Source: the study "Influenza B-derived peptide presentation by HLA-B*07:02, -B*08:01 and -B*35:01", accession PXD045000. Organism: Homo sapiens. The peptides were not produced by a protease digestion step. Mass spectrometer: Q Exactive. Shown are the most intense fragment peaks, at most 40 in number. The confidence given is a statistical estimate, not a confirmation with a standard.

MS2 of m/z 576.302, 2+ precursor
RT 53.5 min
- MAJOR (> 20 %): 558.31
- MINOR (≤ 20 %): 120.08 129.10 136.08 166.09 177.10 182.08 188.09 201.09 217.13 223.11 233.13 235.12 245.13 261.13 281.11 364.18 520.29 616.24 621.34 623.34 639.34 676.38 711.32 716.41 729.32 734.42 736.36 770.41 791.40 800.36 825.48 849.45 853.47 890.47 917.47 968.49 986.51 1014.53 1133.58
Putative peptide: HPFFKTIDF
Reliability: 99%
Runners-up: -
Mods: none
Chemical formula: C58H78N12O13
Cleavages seen: 6 of 8
Source protein: Serine/threonine-protein kinase LATS1 (LATS1, O95835)
Protein's organism: Homo sapiens
Assignments:
166.09 y1
235.12 b2
281.11 y2
364.18 b3-18
623.34 y5
639.34 b5-18
770.41 y6
853.47 b7-18
917.47 y7
968.49 b8-18
986.51 b8
1014.53 y8